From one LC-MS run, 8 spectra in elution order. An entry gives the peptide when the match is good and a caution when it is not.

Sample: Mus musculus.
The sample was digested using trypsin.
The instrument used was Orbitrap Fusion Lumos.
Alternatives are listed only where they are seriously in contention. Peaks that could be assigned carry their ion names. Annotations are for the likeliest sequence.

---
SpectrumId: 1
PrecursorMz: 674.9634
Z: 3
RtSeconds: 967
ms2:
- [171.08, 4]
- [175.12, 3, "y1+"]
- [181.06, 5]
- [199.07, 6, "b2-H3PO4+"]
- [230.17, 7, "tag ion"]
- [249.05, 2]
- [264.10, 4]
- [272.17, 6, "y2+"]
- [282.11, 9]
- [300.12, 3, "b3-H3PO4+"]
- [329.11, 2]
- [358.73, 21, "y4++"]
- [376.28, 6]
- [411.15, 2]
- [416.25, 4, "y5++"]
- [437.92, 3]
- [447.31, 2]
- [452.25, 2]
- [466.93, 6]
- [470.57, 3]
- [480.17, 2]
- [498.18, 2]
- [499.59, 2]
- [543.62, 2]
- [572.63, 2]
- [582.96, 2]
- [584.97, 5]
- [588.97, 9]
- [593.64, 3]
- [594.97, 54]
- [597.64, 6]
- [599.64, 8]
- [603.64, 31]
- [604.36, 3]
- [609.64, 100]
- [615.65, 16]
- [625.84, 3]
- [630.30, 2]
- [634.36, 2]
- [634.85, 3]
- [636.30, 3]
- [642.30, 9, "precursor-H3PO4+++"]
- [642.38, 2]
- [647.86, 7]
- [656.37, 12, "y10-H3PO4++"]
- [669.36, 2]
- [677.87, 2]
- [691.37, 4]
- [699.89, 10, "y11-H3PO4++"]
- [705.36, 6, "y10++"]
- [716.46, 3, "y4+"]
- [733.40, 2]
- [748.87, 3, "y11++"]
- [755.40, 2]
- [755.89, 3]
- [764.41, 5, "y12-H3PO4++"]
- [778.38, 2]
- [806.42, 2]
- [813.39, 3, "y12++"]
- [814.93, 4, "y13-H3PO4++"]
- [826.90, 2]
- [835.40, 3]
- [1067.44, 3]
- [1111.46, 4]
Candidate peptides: {"[+42.0106]-SS[+79.9663]TESPGRTS[+79.9663]DK[+229.1629]SPR": "35%", "[+42.0106]-S[+79.9663]STESPGRTS[+79.9663]DK[+229.1629]SPR": "25%", "[+42.0106]-SS[+79.9663]TESPGRT[+79.9663]SDK[+229.1629]SPR": "15%", "[+42.0106]-S[+79.9663]STESPGRT[+79.9663]SDK[+229.1629]SPR": "15%"}
Positional isomers that this scan does not fully resolve.

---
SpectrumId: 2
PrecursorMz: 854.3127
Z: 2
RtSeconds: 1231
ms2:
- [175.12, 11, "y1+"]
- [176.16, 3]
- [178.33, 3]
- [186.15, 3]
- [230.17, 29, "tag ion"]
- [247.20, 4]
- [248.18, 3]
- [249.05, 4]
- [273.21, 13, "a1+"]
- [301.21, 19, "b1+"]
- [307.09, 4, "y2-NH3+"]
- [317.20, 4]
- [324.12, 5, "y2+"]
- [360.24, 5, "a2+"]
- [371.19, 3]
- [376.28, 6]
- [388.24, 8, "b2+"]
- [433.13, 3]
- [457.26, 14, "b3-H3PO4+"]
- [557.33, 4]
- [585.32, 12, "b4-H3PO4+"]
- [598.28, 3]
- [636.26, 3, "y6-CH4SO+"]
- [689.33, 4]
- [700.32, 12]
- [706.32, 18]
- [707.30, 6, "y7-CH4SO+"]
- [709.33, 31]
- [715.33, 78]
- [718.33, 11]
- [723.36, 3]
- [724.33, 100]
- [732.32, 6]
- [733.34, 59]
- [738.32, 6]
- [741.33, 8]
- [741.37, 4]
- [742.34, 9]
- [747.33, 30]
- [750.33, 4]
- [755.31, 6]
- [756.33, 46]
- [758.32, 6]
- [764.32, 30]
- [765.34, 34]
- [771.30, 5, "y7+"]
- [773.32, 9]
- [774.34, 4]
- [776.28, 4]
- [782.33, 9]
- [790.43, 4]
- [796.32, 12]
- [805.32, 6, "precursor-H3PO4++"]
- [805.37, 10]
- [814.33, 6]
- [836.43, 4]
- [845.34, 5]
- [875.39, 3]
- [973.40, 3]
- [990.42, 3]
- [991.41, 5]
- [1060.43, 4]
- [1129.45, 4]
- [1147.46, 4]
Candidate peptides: {"[+229.1629]-ASS[+79.9663]QSS[+79.9663]AGAM[+15.9949]TC[+45.9877]R": "50%", "[+229.1629]-ASS[+79.9663]QS[+79.9663]SAGAM[+15.9949]TC[+45.9877]R": "30%", "[+229.1629]-ASSQS[+79.9663]S[+79.9663]AGAM[+15.9949]TC[+45.9877]R": "5%"}
Positional isomers that this scan does not fully resolve.

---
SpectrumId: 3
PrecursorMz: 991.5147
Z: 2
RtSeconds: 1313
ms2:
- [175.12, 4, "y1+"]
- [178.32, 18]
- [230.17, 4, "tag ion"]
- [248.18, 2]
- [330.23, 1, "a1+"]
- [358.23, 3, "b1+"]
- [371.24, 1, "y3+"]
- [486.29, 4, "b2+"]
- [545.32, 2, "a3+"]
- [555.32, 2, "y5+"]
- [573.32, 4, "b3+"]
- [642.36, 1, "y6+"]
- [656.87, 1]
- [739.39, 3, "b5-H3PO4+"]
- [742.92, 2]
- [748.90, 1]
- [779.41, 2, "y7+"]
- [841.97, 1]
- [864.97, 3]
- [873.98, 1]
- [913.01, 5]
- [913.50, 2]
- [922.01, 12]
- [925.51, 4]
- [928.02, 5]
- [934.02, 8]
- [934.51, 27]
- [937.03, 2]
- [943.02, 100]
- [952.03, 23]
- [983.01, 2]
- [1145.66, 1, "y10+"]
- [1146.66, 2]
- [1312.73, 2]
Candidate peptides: {"[+229.1629]-QQSPS[+79.9663]PIRHSPSPVR": "80%", "[+229.1629]-QQS[+79.9663]PSPIRHSPSPVR": "10%"}
Positional isomers that this scan does not fully resolve.

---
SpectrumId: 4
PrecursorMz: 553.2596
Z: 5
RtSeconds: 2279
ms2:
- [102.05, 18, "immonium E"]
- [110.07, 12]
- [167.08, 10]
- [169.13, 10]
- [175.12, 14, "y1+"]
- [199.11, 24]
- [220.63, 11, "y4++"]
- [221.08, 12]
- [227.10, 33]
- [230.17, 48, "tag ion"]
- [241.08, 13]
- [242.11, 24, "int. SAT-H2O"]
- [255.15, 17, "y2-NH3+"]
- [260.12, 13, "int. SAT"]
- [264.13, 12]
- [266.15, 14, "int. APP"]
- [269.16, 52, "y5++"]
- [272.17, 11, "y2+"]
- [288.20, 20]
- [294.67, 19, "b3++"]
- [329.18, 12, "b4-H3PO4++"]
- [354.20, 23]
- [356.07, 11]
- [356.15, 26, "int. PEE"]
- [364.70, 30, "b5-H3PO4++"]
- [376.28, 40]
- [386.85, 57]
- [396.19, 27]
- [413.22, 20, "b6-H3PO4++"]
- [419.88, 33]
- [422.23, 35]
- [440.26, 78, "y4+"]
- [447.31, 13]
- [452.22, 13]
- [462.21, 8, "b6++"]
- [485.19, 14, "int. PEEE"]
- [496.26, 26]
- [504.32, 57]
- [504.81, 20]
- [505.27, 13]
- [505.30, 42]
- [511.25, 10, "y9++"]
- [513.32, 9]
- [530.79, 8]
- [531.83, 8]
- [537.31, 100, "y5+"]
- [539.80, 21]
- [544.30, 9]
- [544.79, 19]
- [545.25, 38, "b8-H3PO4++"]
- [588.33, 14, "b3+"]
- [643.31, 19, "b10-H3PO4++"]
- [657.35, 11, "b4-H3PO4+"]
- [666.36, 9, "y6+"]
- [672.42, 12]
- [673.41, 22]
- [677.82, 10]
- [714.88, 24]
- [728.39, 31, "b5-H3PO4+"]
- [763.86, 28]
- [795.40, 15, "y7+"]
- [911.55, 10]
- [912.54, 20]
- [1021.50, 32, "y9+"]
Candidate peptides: {"[+229.1629]-RSDS[+79.9663]APPS[+79.9663]PVSATVPEEEPPAPR": "95%"}
Mods: a TMT 6/10/11-plex tag on the N-terminus, phosphorylation on S4 and phosphorylation on S8 | Chemical formula: C109[13C]4H183N30[15N]O45P2 | Calculated mass: 2761.2564 Da | Order taken from the database: R1-D3, S4-P6, P7-V14, P15-E16, P20-A21

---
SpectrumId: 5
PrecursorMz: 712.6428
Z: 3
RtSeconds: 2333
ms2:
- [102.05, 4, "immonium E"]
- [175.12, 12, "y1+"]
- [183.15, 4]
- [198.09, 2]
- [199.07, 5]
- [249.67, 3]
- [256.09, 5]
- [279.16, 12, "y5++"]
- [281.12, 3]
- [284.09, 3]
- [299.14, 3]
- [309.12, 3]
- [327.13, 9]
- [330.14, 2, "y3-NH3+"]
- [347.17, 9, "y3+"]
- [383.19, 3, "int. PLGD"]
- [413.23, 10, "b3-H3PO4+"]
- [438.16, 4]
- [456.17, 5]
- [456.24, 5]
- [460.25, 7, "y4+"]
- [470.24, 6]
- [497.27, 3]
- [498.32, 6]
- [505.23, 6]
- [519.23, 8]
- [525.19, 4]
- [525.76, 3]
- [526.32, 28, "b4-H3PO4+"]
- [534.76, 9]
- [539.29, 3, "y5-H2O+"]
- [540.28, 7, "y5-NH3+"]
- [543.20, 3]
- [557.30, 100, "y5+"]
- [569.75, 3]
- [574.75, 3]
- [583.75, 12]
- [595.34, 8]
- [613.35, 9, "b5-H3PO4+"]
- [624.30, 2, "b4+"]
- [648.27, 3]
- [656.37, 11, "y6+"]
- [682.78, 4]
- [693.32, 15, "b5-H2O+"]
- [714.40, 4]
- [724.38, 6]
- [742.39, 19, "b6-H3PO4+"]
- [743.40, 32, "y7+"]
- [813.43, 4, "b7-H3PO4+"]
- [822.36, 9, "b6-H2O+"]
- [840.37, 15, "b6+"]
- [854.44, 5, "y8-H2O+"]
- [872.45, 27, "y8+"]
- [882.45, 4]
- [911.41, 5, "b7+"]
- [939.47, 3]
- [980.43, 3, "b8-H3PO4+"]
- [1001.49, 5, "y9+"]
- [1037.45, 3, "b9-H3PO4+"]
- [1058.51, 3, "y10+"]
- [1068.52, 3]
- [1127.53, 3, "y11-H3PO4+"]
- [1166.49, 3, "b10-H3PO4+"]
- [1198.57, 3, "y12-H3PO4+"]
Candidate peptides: {"[+229.1629]-GGS[+79.9663]ISEAS[+79.9663]GEESVPLGDR": "99%"}
Mods: a TMT 6/10/11-plex tag on the N-terminus, phosphorylation on S3 and phosphorylation on S8 | Chemical formula: C78[13C]4H137N22[15N]O39P2 | Calculated mass: 2134.9024 Da | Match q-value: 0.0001 | Order taken from the database: G1-I4, S5-E6, G16-D17

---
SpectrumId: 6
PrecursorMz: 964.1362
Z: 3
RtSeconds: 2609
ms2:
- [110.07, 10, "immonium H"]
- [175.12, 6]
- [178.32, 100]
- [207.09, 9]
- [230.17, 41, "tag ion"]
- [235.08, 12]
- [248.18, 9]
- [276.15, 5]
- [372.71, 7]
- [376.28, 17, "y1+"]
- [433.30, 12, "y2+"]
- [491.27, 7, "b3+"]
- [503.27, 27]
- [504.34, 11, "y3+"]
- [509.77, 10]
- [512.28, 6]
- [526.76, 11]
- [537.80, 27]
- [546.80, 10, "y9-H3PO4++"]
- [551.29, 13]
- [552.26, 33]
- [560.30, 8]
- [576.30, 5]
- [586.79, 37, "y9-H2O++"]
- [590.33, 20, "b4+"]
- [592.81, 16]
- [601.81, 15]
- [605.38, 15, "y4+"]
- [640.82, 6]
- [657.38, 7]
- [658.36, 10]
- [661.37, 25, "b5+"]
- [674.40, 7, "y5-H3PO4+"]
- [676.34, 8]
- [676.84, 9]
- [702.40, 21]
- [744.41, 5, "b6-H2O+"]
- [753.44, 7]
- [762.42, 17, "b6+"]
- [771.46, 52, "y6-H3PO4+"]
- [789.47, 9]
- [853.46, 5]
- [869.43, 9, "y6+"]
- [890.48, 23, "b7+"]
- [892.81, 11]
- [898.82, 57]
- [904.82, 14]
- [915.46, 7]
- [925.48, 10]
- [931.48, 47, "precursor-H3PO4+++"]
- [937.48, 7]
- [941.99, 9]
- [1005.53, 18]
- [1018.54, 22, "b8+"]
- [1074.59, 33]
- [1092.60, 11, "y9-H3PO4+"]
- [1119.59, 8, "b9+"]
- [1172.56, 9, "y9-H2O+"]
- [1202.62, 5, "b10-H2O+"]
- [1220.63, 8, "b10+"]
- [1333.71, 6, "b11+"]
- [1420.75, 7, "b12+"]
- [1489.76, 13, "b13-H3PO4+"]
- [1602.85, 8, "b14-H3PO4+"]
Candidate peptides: {"[+229.1629]-SSSVATQQTTLSS[+79.9663]IPSHPS[+79.9663]TAGK[+229.1629]": "60%", "[+229.1629]-SSSVATQQTTLSSIPS[+79.9663]HPS[+79.9663]TAGK[+229.1629]": "30%", "[+229.1629]-SSSVATQQTTLS[+79.9663]SIPSHPS[+79.9663]TAGK[+229.1629]": "5%"}
Positional isomers that this scan does not fully resolve.

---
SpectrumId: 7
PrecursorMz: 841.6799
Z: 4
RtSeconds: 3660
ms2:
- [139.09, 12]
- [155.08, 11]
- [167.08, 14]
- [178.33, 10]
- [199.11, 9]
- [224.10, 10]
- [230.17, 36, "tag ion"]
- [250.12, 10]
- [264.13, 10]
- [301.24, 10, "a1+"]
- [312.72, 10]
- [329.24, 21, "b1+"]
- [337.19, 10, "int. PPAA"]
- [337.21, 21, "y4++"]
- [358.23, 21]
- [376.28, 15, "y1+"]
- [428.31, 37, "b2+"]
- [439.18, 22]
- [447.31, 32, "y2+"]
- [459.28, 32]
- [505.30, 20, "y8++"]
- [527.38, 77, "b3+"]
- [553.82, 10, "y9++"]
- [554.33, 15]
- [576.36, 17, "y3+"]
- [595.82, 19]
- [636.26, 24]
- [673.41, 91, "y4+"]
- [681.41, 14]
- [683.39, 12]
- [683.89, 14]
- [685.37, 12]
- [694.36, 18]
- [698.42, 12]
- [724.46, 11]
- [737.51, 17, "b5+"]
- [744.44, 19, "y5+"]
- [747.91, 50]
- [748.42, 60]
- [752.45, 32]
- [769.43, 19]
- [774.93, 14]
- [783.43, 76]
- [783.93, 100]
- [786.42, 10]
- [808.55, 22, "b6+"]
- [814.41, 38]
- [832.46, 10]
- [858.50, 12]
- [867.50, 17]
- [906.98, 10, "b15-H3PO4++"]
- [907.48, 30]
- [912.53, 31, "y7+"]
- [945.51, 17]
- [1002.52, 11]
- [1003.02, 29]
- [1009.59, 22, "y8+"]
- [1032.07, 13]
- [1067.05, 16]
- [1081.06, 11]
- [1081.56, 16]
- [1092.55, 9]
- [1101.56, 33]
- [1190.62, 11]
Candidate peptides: {"[+229.1629]-VVVPIAPTYRS[+79.9663]PGPS[+79.9663]PYSPPPAAPEAK[+229.1629]": "30%", "[+229.1629]-VVVPIAPT[+79.9663]YRS[+79.9663]PGPSPYSPPPAAPEAK[+229.1629]": "15%", "[+229.1629]-VVVPIAPTY[+79.9663]RS[+79.9663]PGPSPYSPPPAAPEAK[+229.1629]": "15%", "[+229.1629]-VVVPIAPTY[+79.9663]RSPGPS[+79.9663]PYSPPPAAPEAK[+229.1629]": "10%"}
Positional isomers that this scan does not fully resolve.

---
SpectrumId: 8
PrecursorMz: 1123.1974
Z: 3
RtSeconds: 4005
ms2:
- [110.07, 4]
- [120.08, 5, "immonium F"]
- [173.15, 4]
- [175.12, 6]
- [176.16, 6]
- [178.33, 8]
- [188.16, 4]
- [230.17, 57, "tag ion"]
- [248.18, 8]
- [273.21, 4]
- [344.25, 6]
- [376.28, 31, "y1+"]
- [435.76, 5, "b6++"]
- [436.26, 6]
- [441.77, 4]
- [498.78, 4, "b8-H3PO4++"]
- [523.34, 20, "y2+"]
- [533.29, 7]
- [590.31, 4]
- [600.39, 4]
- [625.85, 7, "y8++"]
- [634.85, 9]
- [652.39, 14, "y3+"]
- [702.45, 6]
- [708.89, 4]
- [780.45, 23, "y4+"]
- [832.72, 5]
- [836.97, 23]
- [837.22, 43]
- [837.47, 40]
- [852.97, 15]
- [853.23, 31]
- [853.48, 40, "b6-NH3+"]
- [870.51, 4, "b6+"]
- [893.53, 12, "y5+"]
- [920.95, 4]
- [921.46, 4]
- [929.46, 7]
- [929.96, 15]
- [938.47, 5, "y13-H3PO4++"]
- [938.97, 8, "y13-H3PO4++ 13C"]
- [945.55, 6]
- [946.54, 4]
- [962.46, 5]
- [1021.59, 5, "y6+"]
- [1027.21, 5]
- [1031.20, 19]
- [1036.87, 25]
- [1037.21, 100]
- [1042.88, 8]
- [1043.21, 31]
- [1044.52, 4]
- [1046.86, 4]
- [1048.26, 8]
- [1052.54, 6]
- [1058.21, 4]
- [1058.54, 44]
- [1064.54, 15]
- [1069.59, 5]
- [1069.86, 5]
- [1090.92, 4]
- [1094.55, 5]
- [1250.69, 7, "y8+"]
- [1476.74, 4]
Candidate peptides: {"[+229.1629]-RRAGAEGS[+79.9663]SNVFS[+79.9663]M[+15.9949]FDQTQIQEFK[+229.1629]": "60%", "[+229.1629]-RRAGAEGS[+79.9663]S[+79.9663]NVFSM[+15.9949]FDQTQIQEFK[+229.1629]": "20%"}
Positional isomers that this scan does not fully resolve.